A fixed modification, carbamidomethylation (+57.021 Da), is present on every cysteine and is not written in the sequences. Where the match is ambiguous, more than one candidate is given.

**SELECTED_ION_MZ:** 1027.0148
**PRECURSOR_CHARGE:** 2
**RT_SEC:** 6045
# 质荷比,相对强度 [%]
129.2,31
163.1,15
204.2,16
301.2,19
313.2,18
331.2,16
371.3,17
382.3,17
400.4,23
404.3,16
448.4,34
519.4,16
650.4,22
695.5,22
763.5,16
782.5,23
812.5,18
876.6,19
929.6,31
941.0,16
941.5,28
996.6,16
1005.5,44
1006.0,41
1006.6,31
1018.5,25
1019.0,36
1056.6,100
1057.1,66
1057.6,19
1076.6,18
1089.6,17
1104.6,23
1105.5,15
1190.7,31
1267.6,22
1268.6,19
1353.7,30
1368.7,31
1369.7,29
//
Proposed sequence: [+43.0058]-EKVGEVTYVELLMDAEGK (prob. 50%); or EK[+43.0058]VGEVTYVELLMDAEGK (prob. 40%)
From protein: Heterogeneous nuclear ribonucleoprotein M (HNRNPM, P52272); Location: 93-110; Measured neutral mass: 2052.015 Da
Interpreted peaks, assuming the first: 129.2 -> y1-H2O; 204.2 -> y2; 301.2 -> b2; 382.3 -> b3-H2O; 400.4 -> b3; 404.3 -> y4; 519.4 -> y5; 650.4 -> y6; 763.5 -> y7; 876.6 -> y8; 941.0 -> y17++; 1005.5 -> y9; 1104.6 -> y10; 1105.5 -> y10 iso1; 1267.6 -> y11; 1268.6 -> y11 iso1; 1368.7 -> y12; 1369.7 -> y12 iso1

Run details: Organism of origin: Homo sapiens. Enzyme: trypsin. MS2 spectra: HCD, acquired on Orbitrap Fusion Lumos. The fragment scans are low resolution (about ±0.5 m/z).